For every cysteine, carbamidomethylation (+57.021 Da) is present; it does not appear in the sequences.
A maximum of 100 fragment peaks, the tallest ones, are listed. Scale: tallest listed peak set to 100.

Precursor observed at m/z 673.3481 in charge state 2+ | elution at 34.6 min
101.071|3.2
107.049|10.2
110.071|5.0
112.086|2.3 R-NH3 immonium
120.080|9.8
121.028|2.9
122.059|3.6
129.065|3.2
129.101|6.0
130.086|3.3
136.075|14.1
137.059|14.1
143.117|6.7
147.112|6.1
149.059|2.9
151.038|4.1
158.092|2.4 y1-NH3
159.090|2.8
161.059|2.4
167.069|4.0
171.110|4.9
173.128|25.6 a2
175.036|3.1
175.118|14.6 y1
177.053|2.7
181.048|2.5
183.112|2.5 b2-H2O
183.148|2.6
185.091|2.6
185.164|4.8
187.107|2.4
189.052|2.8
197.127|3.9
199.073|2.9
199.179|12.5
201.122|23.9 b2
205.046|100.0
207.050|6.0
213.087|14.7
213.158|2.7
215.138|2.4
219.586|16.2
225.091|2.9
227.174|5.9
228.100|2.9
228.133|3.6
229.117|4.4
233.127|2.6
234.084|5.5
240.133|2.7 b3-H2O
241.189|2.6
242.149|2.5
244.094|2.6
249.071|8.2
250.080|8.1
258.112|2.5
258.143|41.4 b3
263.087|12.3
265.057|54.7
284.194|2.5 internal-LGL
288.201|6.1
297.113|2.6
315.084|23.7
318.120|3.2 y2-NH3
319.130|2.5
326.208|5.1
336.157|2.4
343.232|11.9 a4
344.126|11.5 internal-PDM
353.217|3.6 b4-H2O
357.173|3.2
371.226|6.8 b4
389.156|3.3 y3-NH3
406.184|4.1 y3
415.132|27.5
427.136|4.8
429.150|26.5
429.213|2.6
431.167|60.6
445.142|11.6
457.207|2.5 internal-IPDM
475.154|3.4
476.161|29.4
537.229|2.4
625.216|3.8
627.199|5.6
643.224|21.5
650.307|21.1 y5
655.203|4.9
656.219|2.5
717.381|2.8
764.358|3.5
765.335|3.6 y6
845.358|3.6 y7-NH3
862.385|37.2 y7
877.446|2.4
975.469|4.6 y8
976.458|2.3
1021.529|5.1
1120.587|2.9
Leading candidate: SLGLIPDMIACR (confident)
Modified residues: only the fixed ones
Calculated monoisotopic mass: 1344.6894 Da
Matched intensity: 25%
Bond coverage: 8 of 11
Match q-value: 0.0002
Precursor neutral mass: 1344.682 Da
Order not fixed by the main ion series: S1-L2, M8-I9, A10-C11

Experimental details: The specimen is from Saccharomyces cerevisiae. Peptides were produced with trypsin as the protease. Fragment spectra were generated by HCD and measured on Q Exactive HF.